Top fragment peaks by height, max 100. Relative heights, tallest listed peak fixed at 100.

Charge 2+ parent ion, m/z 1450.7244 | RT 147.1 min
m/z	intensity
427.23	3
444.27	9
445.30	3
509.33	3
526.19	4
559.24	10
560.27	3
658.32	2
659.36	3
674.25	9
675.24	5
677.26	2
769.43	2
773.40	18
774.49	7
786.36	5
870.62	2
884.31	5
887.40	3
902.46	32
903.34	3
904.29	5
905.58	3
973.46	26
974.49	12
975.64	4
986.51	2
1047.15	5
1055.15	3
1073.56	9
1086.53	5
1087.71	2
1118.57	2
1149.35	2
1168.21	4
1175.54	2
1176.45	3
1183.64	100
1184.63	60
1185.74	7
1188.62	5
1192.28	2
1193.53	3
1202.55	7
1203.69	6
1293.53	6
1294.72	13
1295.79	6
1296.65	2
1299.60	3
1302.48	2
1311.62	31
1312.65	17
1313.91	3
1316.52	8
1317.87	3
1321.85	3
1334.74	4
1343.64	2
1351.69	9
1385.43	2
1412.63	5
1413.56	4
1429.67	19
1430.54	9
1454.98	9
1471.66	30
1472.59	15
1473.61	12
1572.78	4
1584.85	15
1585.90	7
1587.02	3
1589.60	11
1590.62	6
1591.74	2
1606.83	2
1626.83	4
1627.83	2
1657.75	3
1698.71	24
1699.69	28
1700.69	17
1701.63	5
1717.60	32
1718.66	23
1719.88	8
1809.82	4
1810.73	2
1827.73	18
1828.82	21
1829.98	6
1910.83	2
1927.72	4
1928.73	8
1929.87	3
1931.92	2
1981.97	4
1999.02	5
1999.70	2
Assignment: VVAQGAPYTWENLC[Carbamidomethyl]QPLAEVDDVLGR 99%
Modifications: carbamidomethylation on C14; Formula: C128H198N34O41S; Calculated monoisotopic mass: 2899.4174 Da; Backbone bonds with an ion: 17 of 25; Source protein: Oligopeptidase A (prlC, P27298); Organism: Escherichia coli; Observed mass: 2899.434 Da; Order not fixed by the main ion series: A3-A6, P7-Y8, V23-R26
What each peak is: 444.27 -> y4; 559.24 -> y5; 674.25 -> y6; 773.40 -> y7; 902.46 -> y8; 973.46 -> y9; 1086.53 -> y10; 1183.64 -> y11; 1311.62 -> y12; 1471.66 -> y13; 1584.85 -> y14; 1698.71 -> y15; 1827.73 -> y16; 1351.69 -> y24^2+; 526.19 -> b6; 786.36 -> b8; 887.40 -> b9; 1073.56 -> b10; 1202.55 -> b11; 1316.52 -> b12; 1429.67 -> b13; 1589.60 -> b14; 1717.60 -> b15; 1999.02 -> b18; 884.31 -> y8-18; 1809.82 -> y16-18; 509.33 -> b6-17; 769.43 -> b8-17; 1299.60 -> b12-17; 1412.63 -> b13-17; 1699.69 -> b15-18; 1910.83 -> b17-17; 1981.97 -> b18-17; 445.30 -> y4 iso1; 560.27 -> y5 iso1; 675.24 -> y6 iso1; 774.49 -> y7 iso1; 903.34 -> y8 iso1; 974.49 -> y9 iso1; 1087.71 -> y10 iso1; 1184.63 -> y11 iso1; 1203.69 -> b11 iso1; 1312.65 -> y12 iso1; 1413.56 -> b13-17 iso1; 1430.54 -> b13 iso1; 1472.59 -> y13 iso1; 1585.90 -> y14 iso1; 1590.62 -> b14 iso1; 1718.66 -> b15 iso1; 1828.82 -> y16 iso1

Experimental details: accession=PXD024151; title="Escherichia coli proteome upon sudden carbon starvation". Sample from Escherichia coli. Experimental condition: material: cells. Proteolysis was carried out with trypsin. Mass spectrometer: LTQ Orbitrap Elite. Fragmentation method: CID. Expect fragment mass errors of up to 0.5 m/z.